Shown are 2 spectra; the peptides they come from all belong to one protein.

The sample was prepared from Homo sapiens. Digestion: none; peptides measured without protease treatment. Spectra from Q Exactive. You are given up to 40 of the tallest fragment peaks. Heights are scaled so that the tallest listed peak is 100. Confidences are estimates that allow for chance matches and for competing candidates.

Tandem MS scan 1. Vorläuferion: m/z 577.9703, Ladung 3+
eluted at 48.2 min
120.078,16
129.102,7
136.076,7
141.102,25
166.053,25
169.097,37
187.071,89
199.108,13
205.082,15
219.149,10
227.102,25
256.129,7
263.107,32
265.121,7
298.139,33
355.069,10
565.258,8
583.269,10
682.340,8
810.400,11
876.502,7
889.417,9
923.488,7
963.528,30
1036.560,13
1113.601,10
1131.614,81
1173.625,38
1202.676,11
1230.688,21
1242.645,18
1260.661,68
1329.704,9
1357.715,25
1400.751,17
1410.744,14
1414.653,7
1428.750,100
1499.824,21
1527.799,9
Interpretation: APEPSTVQILHSPAVEG (confidence 99%)
Fragment annotation:
ion	m/z
y2	205.08
b2	169.10
b3	298.14
b6	583.27
b7	682.34
b8	810.40
b9	923.49
b10	1036.56
b11	1173.63
b12	1260.66
b13	1357.72
b14	1428.75
y2-H2O	187.07
y11-H2O	1131.61
b6-H2O	565.26
b12-H2O	1242.65
b14-H2O	1410.74
a2	141.10
a14	1400.75
internal PE-CO	199.11
internal PE	227.10
internal SPA	256.13

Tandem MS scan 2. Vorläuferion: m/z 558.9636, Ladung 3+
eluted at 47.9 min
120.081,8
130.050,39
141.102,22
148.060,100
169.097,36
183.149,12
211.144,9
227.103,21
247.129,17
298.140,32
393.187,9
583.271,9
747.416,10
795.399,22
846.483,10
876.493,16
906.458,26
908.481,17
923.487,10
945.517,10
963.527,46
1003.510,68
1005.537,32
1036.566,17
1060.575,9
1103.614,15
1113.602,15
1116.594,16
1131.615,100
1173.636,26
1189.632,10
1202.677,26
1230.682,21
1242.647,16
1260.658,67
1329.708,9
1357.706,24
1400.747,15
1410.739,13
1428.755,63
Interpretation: APEPSTVQILHSPAVE (confidence 99%)
Fragment annotation:
ion	m/z
y1	148.06
y2	247.13
b2	169.10
b3	298.14
b6	583.27
b9	923.49
b10	1036.57
b11	1173.64
b12	1260.66
b13	1357.71
b14	1428.76
y1-H2O	130.05
b9-NH3	906.46
b12-H2O	1242.65
b14-H2O	1410.74
a2	141.10
a13	1329.71
a14	1400.75
internal PE	227.10
internal HSPA	393.19

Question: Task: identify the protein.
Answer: B-cell receptor CD22 (CD22, P20273).

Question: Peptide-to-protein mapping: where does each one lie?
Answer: APEPSTVQILHSPAVE (330-345), APEPSTVQILHSPAVEG (330-346).

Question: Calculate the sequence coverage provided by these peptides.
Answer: The peptides cover 17 of the 847 residues, i.e. 2%.